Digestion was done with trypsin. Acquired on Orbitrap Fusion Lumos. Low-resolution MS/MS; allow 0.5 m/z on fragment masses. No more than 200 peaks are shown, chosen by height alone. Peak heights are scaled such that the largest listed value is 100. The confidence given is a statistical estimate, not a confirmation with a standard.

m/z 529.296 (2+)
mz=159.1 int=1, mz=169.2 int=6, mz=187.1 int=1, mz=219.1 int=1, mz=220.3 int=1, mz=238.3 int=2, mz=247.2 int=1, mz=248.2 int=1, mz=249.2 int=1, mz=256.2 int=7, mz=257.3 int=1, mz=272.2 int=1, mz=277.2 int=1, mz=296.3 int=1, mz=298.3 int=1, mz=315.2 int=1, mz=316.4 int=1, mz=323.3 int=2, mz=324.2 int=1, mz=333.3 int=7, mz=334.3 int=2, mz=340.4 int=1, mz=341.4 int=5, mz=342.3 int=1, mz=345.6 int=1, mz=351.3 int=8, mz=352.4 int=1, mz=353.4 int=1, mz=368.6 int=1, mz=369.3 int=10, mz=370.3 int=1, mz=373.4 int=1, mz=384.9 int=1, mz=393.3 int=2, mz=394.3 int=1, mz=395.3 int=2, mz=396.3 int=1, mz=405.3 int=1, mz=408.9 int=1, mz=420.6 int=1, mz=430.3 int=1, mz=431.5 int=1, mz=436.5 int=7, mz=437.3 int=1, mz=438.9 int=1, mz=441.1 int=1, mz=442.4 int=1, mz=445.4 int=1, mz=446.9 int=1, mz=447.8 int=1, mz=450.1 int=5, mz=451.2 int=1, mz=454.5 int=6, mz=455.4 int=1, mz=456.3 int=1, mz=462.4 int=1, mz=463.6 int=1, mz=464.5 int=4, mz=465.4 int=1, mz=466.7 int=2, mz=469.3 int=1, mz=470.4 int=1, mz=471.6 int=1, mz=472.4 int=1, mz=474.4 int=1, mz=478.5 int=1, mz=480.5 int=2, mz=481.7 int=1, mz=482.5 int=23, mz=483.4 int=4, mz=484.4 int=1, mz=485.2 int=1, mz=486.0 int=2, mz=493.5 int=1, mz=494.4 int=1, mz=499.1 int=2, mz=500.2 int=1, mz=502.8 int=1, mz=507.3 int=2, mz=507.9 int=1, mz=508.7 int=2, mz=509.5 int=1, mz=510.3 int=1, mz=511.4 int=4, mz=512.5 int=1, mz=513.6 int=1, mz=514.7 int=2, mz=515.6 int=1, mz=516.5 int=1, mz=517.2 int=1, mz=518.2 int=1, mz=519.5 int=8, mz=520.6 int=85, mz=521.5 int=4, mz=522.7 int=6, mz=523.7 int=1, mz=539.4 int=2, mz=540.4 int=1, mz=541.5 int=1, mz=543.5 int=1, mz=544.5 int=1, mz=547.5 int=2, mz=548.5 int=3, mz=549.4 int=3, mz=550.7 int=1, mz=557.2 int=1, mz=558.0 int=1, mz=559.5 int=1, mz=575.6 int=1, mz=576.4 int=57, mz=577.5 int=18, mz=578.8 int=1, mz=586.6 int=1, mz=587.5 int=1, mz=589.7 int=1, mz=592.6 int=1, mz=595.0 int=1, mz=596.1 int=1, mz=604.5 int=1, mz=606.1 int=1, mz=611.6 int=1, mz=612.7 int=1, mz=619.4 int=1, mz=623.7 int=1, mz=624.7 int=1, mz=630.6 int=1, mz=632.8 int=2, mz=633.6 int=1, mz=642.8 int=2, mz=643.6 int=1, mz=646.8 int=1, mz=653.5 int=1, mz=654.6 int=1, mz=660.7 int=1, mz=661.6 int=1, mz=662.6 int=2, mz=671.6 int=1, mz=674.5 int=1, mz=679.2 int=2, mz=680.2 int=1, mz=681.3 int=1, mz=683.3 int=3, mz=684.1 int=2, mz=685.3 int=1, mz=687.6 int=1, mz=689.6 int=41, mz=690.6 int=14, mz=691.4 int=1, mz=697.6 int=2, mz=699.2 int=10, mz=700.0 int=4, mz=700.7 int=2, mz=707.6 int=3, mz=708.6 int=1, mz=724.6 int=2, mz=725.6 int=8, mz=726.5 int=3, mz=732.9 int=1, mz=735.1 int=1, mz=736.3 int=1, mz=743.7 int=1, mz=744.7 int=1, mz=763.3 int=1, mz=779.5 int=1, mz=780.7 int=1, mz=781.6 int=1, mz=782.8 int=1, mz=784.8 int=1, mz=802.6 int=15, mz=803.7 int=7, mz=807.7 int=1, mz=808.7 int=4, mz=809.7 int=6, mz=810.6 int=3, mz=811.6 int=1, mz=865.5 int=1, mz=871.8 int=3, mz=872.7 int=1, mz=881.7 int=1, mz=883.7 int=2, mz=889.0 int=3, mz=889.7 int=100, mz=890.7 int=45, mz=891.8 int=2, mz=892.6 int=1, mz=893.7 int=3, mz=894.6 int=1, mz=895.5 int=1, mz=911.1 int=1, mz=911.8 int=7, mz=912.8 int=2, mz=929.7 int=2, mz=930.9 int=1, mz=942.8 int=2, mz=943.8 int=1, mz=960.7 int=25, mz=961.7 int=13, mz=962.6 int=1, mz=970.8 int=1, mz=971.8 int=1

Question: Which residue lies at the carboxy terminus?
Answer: Lysine (K).

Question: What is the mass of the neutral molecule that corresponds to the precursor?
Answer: 1056.577 Da [(m/z − 1.00728) × 2].

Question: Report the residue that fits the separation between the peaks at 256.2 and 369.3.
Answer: Gap 113.1: leucine or isoleucine (L/I), residue mass 113.1.

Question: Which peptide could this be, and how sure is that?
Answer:
* PASLLGWWK 99%

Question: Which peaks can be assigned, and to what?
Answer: 889.7 is y7 | 520.6 is precursor-H2O^2 | 576.4 is y4 | 890.7 is y7 isotope | 689.6 is y5 | 960.7 is y8 | 482.5 is b5 | 577.5 is y4 isotope | 802.6 is y6 | 690.6 is y5 isotope | 961.7 is y8 isotope | 369.3 is b4 | 725.6 is b7 | 519.5 is y3 | 351.3 is b4-H2O | 911.8 is b8 | 256.2 is b3 | 803.7 is y6 isotope | 333.3 is y2 | 169.2 is b2 | 454.5 is a5 | 341.4 is a4 | 464.5 is b5-H2O | 483.4 is b5 isotope | 511.4 is a6 | 893.7 is b8-H2O | 726.5 is b7 isotope | 707.6 is b7-H2O | 912.8 is b8 isotope | 238.3 is b3-H2O | 894.6 is b8-H2O isotope | 352.4 is b4-H2O isotope | 465.4 is b5-H2O isotope | 708.6 is b7-H2O isotope | 370.3 is b4 isotope

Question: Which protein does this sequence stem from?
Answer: Laminin G domain-containing protein (SELMODRAFT_448687, D8T9D2), residues 431 to 439 (shared; other genes: 1).

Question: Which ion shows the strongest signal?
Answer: That's y7 at m/z 889.7, in other words the last 7 residues (SLLGWWK), charge 1+.

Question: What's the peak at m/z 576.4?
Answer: The peak at m/z 576.4 is the ion y4, which here means the last 4 residues (GWWK), charge 1+.

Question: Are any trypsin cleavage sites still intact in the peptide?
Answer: No, none.